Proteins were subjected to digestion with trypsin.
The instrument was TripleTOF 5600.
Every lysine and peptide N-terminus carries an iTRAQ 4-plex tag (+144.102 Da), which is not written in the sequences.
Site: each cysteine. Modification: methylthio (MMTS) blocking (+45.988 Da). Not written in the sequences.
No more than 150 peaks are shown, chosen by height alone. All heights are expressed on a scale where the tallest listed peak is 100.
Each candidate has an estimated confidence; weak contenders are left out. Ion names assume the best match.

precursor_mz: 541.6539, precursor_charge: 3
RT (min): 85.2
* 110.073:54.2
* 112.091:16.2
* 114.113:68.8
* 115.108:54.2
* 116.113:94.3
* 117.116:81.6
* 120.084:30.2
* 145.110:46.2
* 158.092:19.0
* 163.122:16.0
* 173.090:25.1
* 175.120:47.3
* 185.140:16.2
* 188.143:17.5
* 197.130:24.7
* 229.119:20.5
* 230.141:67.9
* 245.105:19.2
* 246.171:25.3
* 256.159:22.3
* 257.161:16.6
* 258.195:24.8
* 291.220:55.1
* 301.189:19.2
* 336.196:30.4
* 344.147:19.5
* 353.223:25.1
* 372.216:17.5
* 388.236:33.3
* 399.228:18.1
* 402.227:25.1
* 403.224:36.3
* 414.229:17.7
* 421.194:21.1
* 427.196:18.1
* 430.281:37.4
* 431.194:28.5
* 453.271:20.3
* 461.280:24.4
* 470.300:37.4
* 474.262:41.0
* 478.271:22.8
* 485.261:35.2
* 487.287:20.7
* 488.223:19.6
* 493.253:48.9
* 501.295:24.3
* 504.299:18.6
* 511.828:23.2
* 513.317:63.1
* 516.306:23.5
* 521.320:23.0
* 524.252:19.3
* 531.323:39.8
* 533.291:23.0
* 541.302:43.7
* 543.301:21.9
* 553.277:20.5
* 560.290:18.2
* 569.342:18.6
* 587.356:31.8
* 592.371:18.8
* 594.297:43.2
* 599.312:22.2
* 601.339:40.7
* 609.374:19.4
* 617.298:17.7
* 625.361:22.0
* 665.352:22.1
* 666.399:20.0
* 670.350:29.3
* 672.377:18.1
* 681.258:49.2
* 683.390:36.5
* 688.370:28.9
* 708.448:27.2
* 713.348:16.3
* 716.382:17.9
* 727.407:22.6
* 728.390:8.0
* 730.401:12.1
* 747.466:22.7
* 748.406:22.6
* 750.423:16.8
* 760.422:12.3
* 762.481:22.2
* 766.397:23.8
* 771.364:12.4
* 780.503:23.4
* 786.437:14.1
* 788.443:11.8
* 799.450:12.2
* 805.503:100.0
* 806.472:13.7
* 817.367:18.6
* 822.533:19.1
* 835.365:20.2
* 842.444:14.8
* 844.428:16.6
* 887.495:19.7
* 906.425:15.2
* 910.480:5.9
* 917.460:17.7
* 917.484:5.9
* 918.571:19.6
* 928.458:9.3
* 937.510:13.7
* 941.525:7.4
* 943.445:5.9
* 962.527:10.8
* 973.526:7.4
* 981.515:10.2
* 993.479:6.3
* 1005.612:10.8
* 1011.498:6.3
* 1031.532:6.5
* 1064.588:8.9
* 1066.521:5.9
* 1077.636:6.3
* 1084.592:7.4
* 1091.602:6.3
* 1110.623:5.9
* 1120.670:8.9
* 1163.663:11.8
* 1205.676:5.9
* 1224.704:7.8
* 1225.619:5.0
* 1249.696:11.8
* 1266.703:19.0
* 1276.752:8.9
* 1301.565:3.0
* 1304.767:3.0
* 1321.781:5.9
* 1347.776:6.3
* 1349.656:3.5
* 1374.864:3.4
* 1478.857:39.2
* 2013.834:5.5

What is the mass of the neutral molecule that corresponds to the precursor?
Mass (neutral) 1621.940 Da, computed as (m/z − 1.00728) × 3.

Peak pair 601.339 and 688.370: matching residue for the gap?
Taking the difference yields 87.031, in agreement with serine (S), residue mass 87.032.

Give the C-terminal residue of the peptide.
It is arginine (R).

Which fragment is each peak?
175.12 (y1) | 470.30 (y4) | 822.53 (y7) | 511.83 (y9++) | 569.34 (y10++) | 1266.70 (y11) | 683.39 (y12++) | 258.20 (b1) | 601.34 (b4) | 688.37 (b5) | 158.09 (y1-NH3) | 609.37 (y5-NH3) | 708.45 (y6-NH3) | 805.50 (y7-NH3) | 918.57 (y8-NH3) | 1005.61 (y9-NH3) | 1120.67 (y10-NH3) | 1249.70 (y11-NH3) | 625.36 (y11-NH3++) | 1347.78 (y12-H2O) | 670.35 (b5-H2O) | 666.40 (b11-H2O++) | 344.15 (internal VED) | 145.11 (intact tag) | 114.11 (reporter ion) | 115.11 (reporter ion) | 116.11 (reporter ion) | 117.12 (reporter ion)

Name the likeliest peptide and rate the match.
IVEDSIPVRPVVR (0.99)

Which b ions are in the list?
b1, b4 and b5.

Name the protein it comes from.
Hydrogenase expression/formation protein HypE (hypE, A0A2W1KK53), residues 258 to 270.